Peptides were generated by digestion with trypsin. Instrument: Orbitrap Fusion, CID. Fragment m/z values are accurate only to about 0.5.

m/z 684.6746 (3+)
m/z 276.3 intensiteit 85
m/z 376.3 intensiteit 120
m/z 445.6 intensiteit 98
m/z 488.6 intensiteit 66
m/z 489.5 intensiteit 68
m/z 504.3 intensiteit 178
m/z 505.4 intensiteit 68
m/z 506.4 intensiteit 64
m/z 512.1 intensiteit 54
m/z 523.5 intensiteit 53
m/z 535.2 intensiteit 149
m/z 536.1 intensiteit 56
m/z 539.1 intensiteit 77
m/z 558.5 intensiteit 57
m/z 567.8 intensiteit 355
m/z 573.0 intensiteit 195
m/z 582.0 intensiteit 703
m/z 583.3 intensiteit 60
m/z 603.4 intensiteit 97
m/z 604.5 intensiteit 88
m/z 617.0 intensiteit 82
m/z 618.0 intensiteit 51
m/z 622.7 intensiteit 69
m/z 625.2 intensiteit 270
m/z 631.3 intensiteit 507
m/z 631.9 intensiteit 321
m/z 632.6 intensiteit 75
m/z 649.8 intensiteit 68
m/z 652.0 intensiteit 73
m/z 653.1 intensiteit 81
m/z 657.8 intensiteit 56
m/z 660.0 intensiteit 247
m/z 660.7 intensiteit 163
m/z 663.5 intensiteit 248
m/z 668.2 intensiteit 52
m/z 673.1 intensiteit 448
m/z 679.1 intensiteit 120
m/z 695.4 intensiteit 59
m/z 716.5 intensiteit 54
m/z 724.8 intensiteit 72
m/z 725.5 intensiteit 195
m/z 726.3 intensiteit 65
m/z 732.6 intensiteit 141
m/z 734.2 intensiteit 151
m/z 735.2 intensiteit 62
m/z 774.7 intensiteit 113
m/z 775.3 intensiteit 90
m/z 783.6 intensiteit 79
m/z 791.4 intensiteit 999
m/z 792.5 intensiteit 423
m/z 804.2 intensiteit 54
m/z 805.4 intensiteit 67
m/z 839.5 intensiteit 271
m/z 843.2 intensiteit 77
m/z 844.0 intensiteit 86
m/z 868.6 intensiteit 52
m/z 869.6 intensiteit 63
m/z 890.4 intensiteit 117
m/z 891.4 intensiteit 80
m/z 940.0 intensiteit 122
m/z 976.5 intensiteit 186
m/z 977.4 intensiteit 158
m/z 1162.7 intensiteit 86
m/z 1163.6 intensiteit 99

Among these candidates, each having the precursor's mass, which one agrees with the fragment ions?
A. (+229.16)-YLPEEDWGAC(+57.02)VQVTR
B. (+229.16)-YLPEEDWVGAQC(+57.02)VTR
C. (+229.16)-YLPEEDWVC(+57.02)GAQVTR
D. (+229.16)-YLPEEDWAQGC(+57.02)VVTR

The answer is (+229.16)-YLPEEDWVGAQC(+57.02)VTR, option B.

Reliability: 0.99
Peak assignments:
  276.3 y2 +TR
  535.2 y4 +C(+57.02)V
  663.5 y5 +Q
  734.2 y6 +A
  791.4 y7 +G
  890.4 y8 +V
  445.6 y8++
  539.1 y9++ +W
  725.5 y12++ +EED
  603.4 b3 +(+229.16)-YLP
  732.6 b4 +E
  976.5 b6 +ED
  1162.7 b7 +W
  582.0 b7++
  631.3 b8++ +V
  660.0 b9++ +G
  695.4 b10++ +A
  839.5 b12++ +QC(+57.02)
  573.0 b7-H2O++
  536.1 y4 isotope
  735.2 y6 isotope
  792.5 y7 isotope
  891.4 y8 isotope